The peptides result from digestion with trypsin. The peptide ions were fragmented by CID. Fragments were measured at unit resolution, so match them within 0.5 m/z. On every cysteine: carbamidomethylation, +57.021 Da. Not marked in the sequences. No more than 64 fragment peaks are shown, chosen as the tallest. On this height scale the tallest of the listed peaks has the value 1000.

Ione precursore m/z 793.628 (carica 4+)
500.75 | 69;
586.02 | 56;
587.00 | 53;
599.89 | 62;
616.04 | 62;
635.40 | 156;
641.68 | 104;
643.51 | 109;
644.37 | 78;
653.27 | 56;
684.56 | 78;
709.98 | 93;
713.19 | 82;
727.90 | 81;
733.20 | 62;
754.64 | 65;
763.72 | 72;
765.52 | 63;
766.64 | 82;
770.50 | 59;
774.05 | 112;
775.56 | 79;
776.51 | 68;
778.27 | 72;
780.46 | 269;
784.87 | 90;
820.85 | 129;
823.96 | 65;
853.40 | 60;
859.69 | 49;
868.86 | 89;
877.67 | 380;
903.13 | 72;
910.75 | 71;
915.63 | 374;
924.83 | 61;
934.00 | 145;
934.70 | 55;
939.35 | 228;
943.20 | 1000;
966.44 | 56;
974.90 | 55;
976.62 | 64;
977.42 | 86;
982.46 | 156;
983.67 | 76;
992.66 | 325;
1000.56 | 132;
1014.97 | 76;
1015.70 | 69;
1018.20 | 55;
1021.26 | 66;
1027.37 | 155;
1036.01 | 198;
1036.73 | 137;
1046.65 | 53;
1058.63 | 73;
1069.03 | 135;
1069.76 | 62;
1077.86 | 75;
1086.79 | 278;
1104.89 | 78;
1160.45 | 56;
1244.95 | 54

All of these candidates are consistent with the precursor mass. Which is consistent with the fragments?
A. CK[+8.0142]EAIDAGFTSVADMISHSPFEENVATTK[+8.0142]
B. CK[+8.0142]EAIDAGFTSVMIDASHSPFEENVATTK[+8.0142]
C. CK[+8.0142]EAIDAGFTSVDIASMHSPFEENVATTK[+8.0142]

Result: B, CK[+8.0142]EAIDAGFTSVMIDASHSPFEENVATTK[+8.0142]. Matched b and y fragment ions: 22 for A, 27 for B and 19 for C.

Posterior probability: 0.99
Assigned peaks: b13(2+) (709.98), y13(2+) (727.90), b14(2+) (766.64), y7 (770.50), y21(3+) (774.05), y15(2+) (820.85), b15(2+) (823.96), b8 (853.40), y16(2+) (877.67), b17(2+) (903.13), b25(3+) (915.63), y17-18(2+) (934.00), b26(3+) (939.35), y17(2+) (943.20), b9-18 (982.46), y18(2+) (992.66), b9 (1000.56), b19(2+) (1014.97), y19(2+) (1036.01), y9 (1046.65), y20(2+) (1086.79)